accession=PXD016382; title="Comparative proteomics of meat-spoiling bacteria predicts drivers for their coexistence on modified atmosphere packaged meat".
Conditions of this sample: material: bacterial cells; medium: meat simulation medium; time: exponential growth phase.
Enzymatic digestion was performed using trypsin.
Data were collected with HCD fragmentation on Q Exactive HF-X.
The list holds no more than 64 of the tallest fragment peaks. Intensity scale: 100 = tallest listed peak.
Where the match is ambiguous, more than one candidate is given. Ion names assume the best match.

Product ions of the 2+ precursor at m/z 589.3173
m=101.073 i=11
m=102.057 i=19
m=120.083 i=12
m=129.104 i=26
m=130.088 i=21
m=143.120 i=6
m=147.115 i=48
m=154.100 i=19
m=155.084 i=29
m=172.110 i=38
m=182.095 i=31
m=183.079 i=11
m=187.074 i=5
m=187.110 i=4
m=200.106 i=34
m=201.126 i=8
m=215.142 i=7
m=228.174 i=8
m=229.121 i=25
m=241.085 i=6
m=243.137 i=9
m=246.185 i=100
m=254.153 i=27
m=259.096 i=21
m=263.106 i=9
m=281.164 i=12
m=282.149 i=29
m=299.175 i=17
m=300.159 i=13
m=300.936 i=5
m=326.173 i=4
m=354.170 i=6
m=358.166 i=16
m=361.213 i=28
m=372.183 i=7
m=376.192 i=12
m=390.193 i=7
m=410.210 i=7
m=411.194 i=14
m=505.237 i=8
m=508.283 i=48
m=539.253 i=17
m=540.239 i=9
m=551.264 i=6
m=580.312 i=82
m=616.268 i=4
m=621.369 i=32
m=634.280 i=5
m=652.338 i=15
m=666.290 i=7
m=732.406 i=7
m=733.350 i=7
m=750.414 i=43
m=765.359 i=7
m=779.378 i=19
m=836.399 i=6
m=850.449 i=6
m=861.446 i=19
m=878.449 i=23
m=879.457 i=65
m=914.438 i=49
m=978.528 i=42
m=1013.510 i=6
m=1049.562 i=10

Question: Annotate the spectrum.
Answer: 101.073: a_1 | 102.057: imm E | 120.083: imm F | 129.104: y_1-H2O | 130.088: y_1-NH3 | 147.115: y_1 | 172.110: a_2 | 182.095: b_2-H2O | 183.079: b_2-NH3 | 200.106: b_2 | 201.126: internal VE-CO | 215.142: internal EI-CO | 228.174: y_2-H2O | 229.121: internal VE | 241.085: internal EE-H2O | 243.137: internal EI | 246.185: y_2 | 259.096: internal EE | 263.106: internal FD | 281.164: b_3-H2O | 282.149: b_3-NH3 | 299.175: b_3 | 300.159: internal AVE | 354.170: internal EEI-H2O | 358.166: internal VEE | 361.213: y_3 | 372.183: internal EEI | 376.192: internal IFD | 410.210: b_4-H2O | 411.194: b_4-NH3 | 505.237: internal EIFD | 508.283: y_4 | 539.253: b_5-H2O | 540.239: b_5-NH3 | 580.312: precursor-H2O^2 | 621.369: y_5 | 652.338: b_6-H2O | 732.406: y_6-H2O | 750.414: y_6 | 861.446: y_7-H2O | 879.457: y_7 | 914.438: b_8-H2O | 978.528: y_8 | 1013.510: b_9-H2O | 1049.562: y_9

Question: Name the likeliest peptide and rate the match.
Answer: QAVEEIFDVK [0.99]

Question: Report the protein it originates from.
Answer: Large ribosomal subunit protein uL23 (rplW, A0A2R7ZU71, Carnobacterium divergens), residues 40 to 49.

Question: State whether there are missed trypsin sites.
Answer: None present.